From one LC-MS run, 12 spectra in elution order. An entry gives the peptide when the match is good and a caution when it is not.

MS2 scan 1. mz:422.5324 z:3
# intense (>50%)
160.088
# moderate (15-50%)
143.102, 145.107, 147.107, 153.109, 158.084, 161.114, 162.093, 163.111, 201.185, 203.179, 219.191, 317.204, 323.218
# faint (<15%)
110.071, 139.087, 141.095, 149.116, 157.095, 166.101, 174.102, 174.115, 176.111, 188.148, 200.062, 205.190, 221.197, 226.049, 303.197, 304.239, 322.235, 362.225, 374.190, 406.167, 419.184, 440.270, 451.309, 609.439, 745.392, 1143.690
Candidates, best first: not identified

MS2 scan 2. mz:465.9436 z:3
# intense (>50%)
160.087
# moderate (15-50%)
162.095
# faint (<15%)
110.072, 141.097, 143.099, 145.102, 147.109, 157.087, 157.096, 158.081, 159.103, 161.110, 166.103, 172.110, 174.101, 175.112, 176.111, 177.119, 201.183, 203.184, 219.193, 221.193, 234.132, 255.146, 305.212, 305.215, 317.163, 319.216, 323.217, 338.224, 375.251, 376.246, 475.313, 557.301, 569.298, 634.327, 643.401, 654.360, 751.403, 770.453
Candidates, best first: none found

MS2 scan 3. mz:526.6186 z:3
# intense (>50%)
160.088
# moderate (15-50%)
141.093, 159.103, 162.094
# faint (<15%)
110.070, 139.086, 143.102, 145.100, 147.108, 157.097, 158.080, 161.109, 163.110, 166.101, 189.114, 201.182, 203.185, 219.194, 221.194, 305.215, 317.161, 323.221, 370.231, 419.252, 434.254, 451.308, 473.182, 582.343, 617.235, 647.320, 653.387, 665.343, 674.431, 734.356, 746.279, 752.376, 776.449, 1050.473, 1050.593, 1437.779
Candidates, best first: no confident match

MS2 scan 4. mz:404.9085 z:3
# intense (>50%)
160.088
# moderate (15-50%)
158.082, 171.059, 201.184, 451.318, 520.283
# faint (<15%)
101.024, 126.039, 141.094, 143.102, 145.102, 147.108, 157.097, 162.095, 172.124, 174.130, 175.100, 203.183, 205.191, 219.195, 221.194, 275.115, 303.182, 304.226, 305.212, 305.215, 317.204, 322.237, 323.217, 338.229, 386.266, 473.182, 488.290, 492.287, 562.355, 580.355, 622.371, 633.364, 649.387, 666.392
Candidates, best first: no reliable match

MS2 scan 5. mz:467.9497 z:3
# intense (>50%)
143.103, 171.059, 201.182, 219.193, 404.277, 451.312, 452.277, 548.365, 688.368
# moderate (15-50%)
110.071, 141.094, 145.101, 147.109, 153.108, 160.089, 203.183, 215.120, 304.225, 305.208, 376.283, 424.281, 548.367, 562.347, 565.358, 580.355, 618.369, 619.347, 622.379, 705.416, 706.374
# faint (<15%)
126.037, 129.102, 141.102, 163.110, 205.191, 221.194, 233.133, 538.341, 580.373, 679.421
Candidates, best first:
1) [+304.2054]-FLGTVEK[+304.2054] - 0.90
Peak labels: cleaved tag at 305.208, a1+ at 424.281, y1+ at 451.312, b1+ at 452.277, y2-H2O+ at 562.347, b2+ at 565.358, y2+ at 580.355, b3+ at 622.379, y3+ at 679.421, b4-H2O+ at 705.416

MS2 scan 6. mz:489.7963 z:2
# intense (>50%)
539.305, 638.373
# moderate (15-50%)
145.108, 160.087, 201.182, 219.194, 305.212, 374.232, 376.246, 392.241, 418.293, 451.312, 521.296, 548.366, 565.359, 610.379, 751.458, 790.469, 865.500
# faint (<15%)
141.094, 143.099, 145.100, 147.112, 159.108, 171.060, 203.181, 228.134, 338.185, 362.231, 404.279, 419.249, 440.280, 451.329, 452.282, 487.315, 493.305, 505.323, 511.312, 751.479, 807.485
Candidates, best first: no reliable match

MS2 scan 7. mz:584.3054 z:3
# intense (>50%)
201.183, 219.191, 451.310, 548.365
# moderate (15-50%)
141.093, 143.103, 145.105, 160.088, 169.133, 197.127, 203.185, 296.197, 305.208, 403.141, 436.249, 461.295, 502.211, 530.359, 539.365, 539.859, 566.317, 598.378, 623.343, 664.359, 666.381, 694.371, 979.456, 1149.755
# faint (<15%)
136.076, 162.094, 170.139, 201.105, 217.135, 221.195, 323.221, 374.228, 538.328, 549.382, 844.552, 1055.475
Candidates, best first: none found

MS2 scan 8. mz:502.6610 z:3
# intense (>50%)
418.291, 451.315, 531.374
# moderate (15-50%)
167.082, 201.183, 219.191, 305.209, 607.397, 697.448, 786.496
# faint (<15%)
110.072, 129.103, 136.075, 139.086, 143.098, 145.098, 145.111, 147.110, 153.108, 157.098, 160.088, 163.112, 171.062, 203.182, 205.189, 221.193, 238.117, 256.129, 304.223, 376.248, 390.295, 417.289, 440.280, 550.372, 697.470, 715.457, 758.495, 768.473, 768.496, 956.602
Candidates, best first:
1) [+304.2054]-LLPSALGVK[+304.2054] - 0.95
Peak labels: internal-PSA-H2O at 238.117, internal-PSA at 256.129, cleaved tag at 305.209, a1+ at 390.295, b1+ at 418.291, y1+ at 451.315, b2+ at 531.374, y2+ at 550.372, y3+ at 607.397, b4-H2O+ at 697.448, b4+ at 715.457, a5+ at 758.495, b5-H2O+ at 768.496, b5+ at 786.496, b7+ at 956.602

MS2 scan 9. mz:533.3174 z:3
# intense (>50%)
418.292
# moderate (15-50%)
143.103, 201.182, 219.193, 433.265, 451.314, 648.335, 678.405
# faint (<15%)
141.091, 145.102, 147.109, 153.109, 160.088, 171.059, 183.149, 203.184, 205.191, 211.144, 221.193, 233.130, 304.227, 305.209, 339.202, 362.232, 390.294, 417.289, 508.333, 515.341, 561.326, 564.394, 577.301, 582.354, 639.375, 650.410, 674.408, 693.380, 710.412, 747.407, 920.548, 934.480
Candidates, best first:
1) [+304.2054]-LPYPLQMK[+304.2054] - 0.90
Peak labels: internal-PL-CO at 183.149, internal-PL at 211.144, cleaved tag at 305.209, internal-PLQ at 339.202, a1+ at 390.294, b1+ at 418.292, y1+ at 451.314, b2+ at 515.341, y2+ at 582.354, a3+ at 650.410, b3+ at 678.405, y3-NH3+ at 693.380, y3+ at 710.412, y5+ at 920.548

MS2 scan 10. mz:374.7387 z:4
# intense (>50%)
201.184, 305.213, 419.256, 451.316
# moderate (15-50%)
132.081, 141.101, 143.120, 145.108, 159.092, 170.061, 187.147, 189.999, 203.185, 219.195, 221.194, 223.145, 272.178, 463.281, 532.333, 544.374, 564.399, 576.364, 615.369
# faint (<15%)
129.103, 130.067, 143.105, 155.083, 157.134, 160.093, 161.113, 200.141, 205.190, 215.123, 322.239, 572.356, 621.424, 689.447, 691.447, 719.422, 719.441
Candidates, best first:
1) [+304.2054]-NITLWLK[+304.2054] - 0.50
2) [+304.2054]-NIIRMLK[+304.2054] - 0.10
3) none of these - 0.40
Peak labels for the first candidate: imm W at 159.092, cleaved tag at 305.213, b1+ at 419.256, y1+ at 451.316, b2+ at 532.333, y2+ at 564.399, b3-H2O+ at 615.369

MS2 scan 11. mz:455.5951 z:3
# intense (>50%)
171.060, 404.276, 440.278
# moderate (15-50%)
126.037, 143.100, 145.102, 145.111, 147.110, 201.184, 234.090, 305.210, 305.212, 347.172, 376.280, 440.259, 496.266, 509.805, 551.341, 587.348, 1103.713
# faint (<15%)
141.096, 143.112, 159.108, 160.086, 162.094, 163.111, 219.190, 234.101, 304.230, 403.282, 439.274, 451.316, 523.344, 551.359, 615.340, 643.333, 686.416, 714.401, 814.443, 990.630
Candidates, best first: no peptide assigned

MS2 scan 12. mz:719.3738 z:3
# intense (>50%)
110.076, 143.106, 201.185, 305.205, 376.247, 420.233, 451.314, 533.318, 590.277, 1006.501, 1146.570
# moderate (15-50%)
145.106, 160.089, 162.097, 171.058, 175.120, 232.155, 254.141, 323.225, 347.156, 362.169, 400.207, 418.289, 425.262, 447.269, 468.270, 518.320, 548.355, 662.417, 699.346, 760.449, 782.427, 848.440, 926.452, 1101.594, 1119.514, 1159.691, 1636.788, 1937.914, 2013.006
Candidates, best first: unassigned

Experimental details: Organism: Mus musculus. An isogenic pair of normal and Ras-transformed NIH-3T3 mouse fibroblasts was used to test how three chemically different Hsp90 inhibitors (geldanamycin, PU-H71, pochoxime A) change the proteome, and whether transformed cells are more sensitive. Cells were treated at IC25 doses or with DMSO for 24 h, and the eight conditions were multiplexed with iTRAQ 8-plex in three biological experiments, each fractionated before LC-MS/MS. Sample conditions: material: cultured fibroblast cells; time: 24 h treatment; medium: DMEM with 10% fetal bovine serum; mixed in run: normal NIH-3T3 and Ras-transformed NIH-3T3 cells treated with vehicle (DMSO), geldanamycin, PU-H71 or pochoxime A. Digestion: trypsin. The spectra were recorded on TripleTOF 5600.